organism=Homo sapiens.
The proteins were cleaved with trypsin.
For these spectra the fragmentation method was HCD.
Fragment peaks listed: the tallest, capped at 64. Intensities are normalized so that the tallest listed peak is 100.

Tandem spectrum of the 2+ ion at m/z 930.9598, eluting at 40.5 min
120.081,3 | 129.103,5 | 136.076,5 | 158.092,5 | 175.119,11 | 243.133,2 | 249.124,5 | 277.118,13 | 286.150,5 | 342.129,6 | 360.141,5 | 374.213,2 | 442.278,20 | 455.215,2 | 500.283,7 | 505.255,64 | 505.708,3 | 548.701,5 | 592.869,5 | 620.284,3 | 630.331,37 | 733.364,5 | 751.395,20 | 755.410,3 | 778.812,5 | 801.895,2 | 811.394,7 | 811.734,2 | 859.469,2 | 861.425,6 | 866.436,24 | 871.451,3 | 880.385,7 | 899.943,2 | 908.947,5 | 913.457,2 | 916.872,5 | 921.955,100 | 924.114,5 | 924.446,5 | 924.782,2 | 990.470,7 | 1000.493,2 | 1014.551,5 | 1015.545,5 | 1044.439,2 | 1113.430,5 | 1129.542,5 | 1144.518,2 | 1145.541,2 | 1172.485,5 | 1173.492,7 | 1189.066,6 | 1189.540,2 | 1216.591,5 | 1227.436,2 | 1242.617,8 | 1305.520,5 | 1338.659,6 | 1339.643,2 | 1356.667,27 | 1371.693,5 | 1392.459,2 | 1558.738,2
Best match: ETELELREQLDMAGAR (confidence 99%)
Modifications: none; Elemental formula: C76H129N23O29S; Calculated mass: 1859.9047 Da; Precursor error: +0.2 ppm; Taxon: Homo sapiens; Precursor neutral mass: 1859.905 Da; Order taken from the database: T2-E3, L4-E5, L6-R7, G14-A15
Fragment assignments:
120.081,3 <n/a> | 129.103,5 <n/a> | 136.076,5 <n/a> | 158.092,5 <y1-NH3> | 175.119,11 <y1> | 243.133,2 <int EL> | 249.124,5 <n/a> | 277.118,13 <n/a> | 286.150,5 <y3-NH3> | 342.129,6 <b3-H2O> | 360.141,5 <b3> | 374.213,2 <y4> | 442.278,20 <n/a> | 455.215,2 <b4-H2O> | 500.283,7 <n/a> | 505.255,64 <y5> | 505.708,3 <n/a> | 548.701,5 <n/a> | 592.869,5 <n/a> | 620.284,3 <y6> | 630.331,37 <y11++> | 733.364,5 <y7> | 751.395,20 <y13++> | 755.410,3 <n/a> | 778.812,5 <n/a> | 801.895,2 <n/a> | 811.394,7 <n/a> | 811.734,2 <n/a> | 859.469,2 <n/a> | 861.425,6 <y8> | 866.436,24 <y15++> | 871.451,3 <b7> | 880.385,7 <n/a> | 899.943,2 <n/a> | 908.947,5 <n/a> | 913.457,2 <n/a> | 916.872,5 <n/a> | 921.955,100 <p-H2O++> | 924.114,5 <n/a> | 924.446,5 <n/a> | 924.782,2 <n/a> | 990.470,7 <y9> | 1000.493,2 <b8> | 1014.551,5 <n/a> | 1015.545,5 <n/a> | 1044.439,2 <n/a> | 1113.430,5 <n/a> | 1129.542,5 <y10-NH3> | 1144.518,2 <n/a> | 1145.541,2 <n/a> | 1172.485,5 <n/a> | 1173.492,7 <n/a> | 1189.066,6 <n/a> | 1189.540,2 <n/a> | 1216.591,5 <n/a> | 1227.436,2 <n/a> | 1242.617,8 <y11-NH3> | 1305.520,5 <n/a> | 1338.659,6 <b11-H2O> | 1339.643,2 <b11-NH3> | 1356.667,27 <b11> | 1371.693,5 <n/a> | 1392.459,2 <n/a> | 1558.738,2 <b13>